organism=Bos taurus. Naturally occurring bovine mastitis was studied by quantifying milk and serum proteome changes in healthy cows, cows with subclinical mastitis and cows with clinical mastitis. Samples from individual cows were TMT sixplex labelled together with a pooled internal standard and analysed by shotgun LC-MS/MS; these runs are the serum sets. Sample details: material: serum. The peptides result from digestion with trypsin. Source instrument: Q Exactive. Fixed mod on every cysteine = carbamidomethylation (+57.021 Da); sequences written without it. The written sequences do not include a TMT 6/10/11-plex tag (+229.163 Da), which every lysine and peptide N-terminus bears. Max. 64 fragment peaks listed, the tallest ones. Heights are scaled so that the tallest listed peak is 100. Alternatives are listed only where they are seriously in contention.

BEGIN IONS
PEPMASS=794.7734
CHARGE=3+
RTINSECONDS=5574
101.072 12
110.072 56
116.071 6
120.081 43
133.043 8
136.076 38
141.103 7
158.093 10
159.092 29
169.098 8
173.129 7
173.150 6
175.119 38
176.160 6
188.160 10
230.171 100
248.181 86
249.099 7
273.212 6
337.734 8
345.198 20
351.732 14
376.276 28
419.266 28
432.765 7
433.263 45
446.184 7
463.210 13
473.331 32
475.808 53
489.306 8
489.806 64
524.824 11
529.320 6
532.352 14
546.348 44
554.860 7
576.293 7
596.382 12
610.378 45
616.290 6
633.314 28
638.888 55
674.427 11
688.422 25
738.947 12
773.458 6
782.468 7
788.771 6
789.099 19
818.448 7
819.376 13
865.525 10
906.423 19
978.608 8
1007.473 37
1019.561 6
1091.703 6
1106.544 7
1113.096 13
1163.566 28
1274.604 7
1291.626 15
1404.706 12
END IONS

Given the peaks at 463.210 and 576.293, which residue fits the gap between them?
The gap equals 113.083 and corresponds to leucine or isoleucine (L/I), which has a residue mass of 113.084.

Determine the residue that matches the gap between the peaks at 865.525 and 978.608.
Difference 113.083, in line with leucine or isoleucine (L/I) (residue mass 113.084).

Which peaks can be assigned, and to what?
101.072 Q immonium | 133.043 C(cam) immonium | 136.076 Y immonium | 158.093 y1-NH3 | 159.092 W immonium | 175.119 y1 | 230.171 cleaved tag | 345.198 b1 | 351.732 b2 2+ | 433.263 b3 2+ | 446.184 y4-NH3 | 463.210 y4 | 489.806 b4 2+ | 546.348 b5 2+ | 576.293 y5 | 610.378 b6 2+ | 616.290 y6-NH3 | 633.314 y6 | 638.888 b7 2+ | 688.422 b8 2+ | 738.947 b9 2+ | 773.458 b10-H2O 2+ | 782.468 b10 2+ | 788.771 parent-H2O 3+ | 789.099 parent-NH3 3+ | 865.525 b3 | 906.423 y8 | 978.608 b4 | 1007.473 y9 | 1019.561 y16 2+ | 1106.544 y10 | 1163.566 y11 | 1274.604 y12-NH3 | 1291.626 y12 | 1404.706 y13

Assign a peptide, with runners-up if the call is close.
DKYILQGVTSWGLGCAR
Confidence: near certain, 99%

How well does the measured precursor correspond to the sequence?
The theoretical value, m/z 794.7717, yields a relative error of +2.2 ppm.

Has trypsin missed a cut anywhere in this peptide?
Count: 1. Location: after K2.